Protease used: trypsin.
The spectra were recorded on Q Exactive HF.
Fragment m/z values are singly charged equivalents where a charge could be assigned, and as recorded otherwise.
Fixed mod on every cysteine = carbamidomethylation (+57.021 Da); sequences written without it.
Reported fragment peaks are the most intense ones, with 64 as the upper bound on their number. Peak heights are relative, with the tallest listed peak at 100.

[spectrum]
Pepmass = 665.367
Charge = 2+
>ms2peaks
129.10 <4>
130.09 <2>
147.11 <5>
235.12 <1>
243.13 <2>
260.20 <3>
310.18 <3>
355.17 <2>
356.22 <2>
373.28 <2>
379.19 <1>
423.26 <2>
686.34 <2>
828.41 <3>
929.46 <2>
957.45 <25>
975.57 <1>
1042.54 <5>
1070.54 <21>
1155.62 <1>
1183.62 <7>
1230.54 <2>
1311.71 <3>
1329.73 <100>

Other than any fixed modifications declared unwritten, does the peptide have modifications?
Yes. On the peptide: cyclisation to pyroglutamate on the N-terminus.

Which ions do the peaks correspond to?
- y1-H2O, 129.10
- y1-NH3, 130.09
- y1, 147.11
- y2, 260.20
- b3, 355.17
- internal ELL, 356.22
- y3, 373.28
- b7++, 379.19
- b6, 686.34
- b8, 828.41
- a9, 929.46
- b9, 957.45
- y9, 975.57
- a10, 1042.54
- b10, 1070.54
- a11, 1155.62
- b11, 1183.62
- precursor, 1329.73

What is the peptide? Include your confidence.
(-17.03)-QSRPPHAAELLK
Conf.: 0.99

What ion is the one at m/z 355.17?
mz=355.17; ion=b3; description=the first 3 residues (QSR), charge 1+

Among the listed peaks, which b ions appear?
b3, b6, b7, b8, b9, b10 and b11.

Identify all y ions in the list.
y1, y2, y3 and y9.